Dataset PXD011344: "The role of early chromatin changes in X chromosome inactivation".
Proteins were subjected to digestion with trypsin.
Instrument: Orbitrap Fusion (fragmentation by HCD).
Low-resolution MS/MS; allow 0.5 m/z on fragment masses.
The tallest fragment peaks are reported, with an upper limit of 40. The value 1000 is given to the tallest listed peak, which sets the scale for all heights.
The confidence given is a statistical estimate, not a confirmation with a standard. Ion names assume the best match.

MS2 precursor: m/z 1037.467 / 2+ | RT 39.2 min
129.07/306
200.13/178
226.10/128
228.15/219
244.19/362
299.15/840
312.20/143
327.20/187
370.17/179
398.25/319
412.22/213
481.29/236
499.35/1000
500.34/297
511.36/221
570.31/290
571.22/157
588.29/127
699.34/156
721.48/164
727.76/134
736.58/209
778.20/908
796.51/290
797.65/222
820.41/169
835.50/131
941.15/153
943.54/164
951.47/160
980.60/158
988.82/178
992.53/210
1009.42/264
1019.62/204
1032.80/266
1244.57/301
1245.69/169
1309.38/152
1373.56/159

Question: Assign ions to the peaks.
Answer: 244.19 [y2 +PK], 499.35 [y5 +PGT], 570.31 [y6 +A], 699.34 [y7 +E], 943.54 [y9 +ED], 1244.57 [y12 +GED], 1373.56 [y13 +E], 299.15 [b3 +VAQ], 398.25 [b4 +V], 511.36 [b5 +L], 129.07 [y1-H2O], 226.10 [y2-H2O], 327.20 [y3-H2O], 481.29 [y5-H2O], 370.17 [a4], 500.34 [y5 iso1], 1245.69 [y12 iso1]

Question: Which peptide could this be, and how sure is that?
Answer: VAQVLSCEGEDEDEAPGTPK
Match probability: 0.99

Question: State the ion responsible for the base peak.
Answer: The peak at m/z 499.35 comes from y5, that is, the last 5 residues (PGTPK), charge 1+.

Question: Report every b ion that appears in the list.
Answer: b3, b4 and b5.

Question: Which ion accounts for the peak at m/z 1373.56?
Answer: The ion y13 gives the peak at m/z 1373.56; it corresponds to the last 13 residues (EGEDEDEAPGTPK), charge 1+.